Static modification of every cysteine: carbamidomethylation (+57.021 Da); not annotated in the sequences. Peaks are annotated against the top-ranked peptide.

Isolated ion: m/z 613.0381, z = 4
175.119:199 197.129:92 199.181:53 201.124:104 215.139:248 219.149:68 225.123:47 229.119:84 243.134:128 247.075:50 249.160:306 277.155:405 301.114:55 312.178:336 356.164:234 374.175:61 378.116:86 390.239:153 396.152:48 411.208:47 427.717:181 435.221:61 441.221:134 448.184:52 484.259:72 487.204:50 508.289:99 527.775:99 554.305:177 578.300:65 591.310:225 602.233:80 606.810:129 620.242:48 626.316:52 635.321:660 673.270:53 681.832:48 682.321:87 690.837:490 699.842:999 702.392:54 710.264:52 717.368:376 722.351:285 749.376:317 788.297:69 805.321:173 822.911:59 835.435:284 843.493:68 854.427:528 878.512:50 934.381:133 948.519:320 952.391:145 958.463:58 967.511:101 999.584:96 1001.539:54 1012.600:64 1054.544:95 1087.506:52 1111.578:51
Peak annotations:
175.119 → y1
312.178 → y2
441.221 → y3
554.305 → y4
717.368 → y5
854.427 → y6
427.717 → y6^2+
967.511 → y7
484.259 → y7^2+
1054.544 → y8
527.775 → y8^2+
578.300 → y9^2+
606.810 → y10^2+
635.321 → y11^2+
699.842 → y12^2+
749.376 → y13^2+
822.911 → y14^2+
243.134 → b2
374.175 → b3
620.242 → b5
805.321 → b7
952.391 → b8
626.316 → y11-H2O^2+
690.837 → y12-H2O^2+
225.123 → b2-H2O
356.164 → b3-H2O
487.204 → b4-H2O
602.233 → b5-H2O
673.270 → b6-H2O
788.297 → b7-NH3
934.381 → b8-H2O
215.139 → a2
201.124 → int SI
229.119 → int VE
247.075 → int MD
249.160 → int YL-CO
277.155 → int YL
301.114 → int DAN
378.116 → int MMD
448.184 → int DANF
Putative peptide: ELMMDANFVEGGTSIHYLEHR - 99%
Chemical formula: C106H161N29O34S2
Theoretical neutral mass: 2448.1202 Da
Precursor mass error: +1.3 ppm
Share of listed intensity explained: 76%
Bond coverage: 17 of 20
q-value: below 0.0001
Precursor neutral mass: 2448.123 Da
Order taken from the database: E1-L2, M4-D5, A6-N7

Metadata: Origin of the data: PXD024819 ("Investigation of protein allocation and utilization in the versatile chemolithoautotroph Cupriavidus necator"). The sample analysed here came from Cupriavidus necator H16. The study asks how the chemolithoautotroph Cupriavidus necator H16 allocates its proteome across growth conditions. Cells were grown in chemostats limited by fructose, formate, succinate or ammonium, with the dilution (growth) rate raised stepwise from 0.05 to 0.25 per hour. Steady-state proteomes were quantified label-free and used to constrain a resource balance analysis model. The sample: strain: H16 (DSM 428); genome: GCA_000009285.2; material: whole cells; setting: chemostat steady state; medium: minimal medium, ammonium limitation (fructose carbon source); dilution rate: 0.25 per hour. Digested with trypsin. MS/MS on Q Exactive HF, fragmentation by HCD.